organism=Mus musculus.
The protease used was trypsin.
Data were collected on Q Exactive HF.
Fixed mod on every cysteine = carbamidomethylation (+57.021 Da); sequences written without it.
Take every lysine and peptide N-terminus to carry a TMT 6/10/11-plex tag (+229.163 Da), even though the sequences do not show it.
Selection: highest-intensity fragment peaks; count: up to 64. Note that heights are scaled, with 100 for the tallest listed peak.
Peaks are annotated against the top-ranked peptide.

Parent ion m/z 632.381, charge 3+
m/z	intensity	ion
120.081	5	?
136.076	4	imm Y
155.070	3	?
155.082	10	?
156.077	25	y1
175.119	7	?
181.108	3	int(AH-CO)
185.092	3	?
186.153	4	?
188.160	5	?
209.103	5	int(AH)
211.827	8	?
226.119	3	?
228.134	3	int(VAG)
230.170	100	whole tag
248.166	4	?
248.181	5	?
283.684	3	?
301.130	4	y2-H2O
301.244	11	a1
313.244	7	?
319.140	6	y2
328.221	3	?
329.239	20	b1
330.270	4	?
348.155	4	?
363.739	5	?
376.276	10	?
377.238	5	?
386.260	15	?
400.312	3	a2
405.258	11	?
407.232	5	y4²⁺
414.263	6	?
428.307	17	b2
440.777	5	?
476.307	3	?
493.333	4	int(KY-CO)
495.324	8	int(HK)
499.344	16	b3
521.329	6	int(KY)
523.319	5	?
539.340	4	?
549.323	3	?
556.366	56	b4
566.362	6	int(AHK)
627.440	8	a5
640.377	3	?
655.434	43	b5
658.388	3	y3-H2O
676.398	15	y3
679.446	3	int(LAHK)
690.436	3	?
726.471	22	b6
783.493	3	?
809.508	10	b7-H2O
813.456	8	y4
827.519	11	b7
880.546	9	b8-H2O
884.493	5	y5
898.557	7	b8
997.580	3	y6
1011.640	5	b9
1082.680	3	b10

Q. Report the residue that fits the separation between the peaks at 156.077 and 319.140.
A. The difference is 163.063, which corresponds to tyrosine (Y), residue mass 163.063.

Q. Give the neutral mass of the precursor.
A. Mass (neutral) 1894.121 Da, computed as (m/z − 1.00728) × 3.

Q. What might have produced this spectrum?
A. VVAGVATALAHKYH
Chance of being right: 0.99

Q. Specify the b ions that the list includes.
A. b1, b2, b3, b4, b5, b6, b7, b8, b9 and b10.

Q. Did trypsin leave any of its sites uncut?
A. 1 left uncut: after K12.

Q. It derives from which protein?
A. Hemoglobin subunit beta-2 (Hbb-b2, P02089), residues 134 to 147; number of other genes with the same peptide: 3.